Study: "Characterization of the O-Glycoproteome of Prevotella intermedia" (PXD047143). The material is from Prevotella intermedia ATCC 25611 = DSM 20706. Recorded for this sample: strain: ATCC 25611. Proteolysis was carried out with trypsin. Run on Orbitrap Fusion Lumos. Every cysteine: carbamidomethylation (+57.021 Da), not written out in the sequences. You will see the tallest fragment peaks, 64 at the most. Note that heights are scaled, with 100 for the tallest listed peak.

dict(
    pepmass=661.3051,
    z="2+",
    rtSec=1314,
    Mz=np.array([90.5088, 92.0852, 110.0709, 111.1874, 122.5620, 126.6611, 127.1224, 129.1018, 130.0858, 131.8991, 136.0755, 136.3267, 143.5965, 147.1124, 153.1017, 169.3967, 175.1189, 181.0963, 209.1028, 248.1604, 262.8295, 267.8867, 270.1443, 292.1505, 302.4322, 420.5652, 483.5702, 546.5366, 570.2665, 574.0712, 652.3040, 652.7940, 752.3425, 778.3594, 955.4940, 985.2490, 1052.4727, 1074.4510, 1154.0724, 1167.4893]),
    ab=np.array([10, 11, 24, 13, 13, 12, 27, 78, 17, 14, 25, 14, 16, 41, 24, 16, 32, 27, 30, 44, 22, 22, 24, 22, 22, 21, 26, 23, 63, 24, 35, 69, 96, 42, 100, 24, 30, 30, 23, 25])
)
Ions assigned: Imm-H (110.0709) | a1 (127.1224) | y1-H2O (129.1018) | y1-NH3 (130.0858) | Imm-Y (136.0755) | y1 (147.1124) | y2 (248.1604) | b2 (270.1443) | b4 (570.2665) | p-H2O^2 (652.3040) | p-NH3^2 (652.7940) | y6 (752.3425) | y8 (1052.4727) | b8 (1074.4510) | y9 (1167.4893)
Possible identities: {"[Delta:H(2)C(2)]-KDYHPYDETK": "favoured"}
Precursor neutral mass: 1320.596 Da